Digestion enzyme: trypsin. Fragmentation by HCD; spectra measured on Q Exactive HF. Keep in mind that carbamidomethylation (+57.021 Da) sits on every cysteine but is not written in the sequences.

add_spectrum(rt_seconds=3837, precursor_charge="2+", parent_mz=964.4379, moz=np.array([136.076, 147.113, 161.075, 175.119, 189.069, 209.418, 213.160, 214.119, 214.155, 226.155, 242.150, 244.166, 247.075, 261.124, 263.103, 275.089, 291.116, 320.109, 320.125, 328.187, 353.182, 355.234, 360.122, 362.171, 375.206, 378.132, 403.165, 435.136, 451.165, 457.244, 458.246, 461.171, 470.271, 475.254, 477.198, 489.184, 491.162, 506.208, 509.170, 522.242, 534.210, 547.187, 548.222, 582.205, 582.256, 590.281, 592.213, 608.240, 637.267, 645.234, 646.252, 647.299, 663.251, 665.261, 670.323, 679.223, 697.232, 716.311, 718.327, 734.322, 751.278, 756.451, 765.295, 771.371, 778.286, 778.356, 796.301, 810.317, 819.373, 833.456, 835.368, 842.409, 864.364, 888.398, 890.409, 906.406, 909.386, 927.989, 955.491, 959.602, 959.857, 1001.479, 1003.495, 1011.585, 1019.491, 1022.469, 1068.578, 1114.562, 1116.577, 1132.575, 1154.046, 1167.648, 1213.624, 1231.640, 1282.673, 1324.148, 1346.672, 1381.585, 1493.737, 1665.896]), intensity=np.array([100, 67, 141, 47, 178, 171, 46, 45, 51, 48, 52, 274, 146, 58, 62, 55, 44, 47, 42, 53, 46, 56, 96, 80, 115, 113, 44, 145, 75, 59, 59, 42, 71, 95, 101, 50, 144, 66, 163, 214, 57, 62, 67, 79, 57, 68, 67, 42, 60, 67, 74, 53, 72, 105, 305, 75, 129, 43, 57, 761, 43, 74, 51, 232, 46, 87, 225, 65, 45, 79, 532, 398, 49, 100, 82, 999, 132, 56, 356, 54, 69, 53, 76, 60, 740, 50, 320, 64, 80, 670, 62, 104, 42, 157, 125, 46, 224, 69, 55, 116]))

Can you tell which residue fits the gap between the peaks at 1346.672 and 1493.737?
Gap: 147.065 | Match: phenylalanine (F) | Residue mass: 147.068

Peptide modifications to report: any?
Yes, list oxidation on M14.

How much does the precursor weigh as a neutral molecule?
It comes to 1926.861 Da, via (m/z − 1.00728) × 2.

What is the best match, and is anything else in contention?
GMMDFDVLIATPDM(+15.99)MPK [0.90]; GMMDFDVLIATPDMM(+15.99)PK [0.10]
These differ only in where the modification sits.

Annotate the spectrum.
y1 +K (147.11), y2 +P (244.17), y3 +M (375.21), y4 +M(+15.99) (522.24), y5 +D (637.27), y6 +P (734.32), y7 +T (835.37), y8 +A (906.41), y9 +I (1019.49), y10 +L (1132.58), y11 +V (1231.64), y12 +D (1346.67), y13 +F (1493.74), b2 +GM (189.07), b3 +M (320.11), b4 +D (435.14), b5 +F (582.21), b6 +D (697.23), b7 +V (796.30), b8 +L (909.39), b9 +I (1022.47), y2-H2O (226.16), y4-CH4SO (458.25), y6-CH4SO (670.32), y6-H2O (716.31), y7-CH4SO (771.37), y8-CH4SO (842.41), y8-H2O (888.40), y9-CH4SO (955.49), y9-H2O (1001.48), y10-CH4SO (1068.58), y10-H2O (1114.56), y11-CH4SO (1167.65), y11-H2O (1213.62), y12-CH4SO (1282.67), b6-H2O (679.22), b7-H2O (778.29), a2 (161.08), int(VL) (213.16), int(MD) (247.08), int(DF) (263.10), int(DVL) (328.19), int(PDM(+15.99)) (360.12), int(FDV) (362.17), int(DFD) (378.13), int(TPDM(+15.99)) (461.17), int(FDVL) (475.25), int(DFDV) (477.20), int(PDM(+15.99)M) (491.16), int(MDFD) (509.17)

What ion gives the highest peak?
It is y8 at m/z 906.406: the last 8 residues (ATPDMMPK), charge 1+.

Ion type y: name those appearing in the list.
y1, y2, y3, y4, y5, y6, y7, y8, y9, y10, y11, y12 and y13.

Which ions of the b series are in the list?
b2, b3, b4, b5, b6, b7, b8 and b9.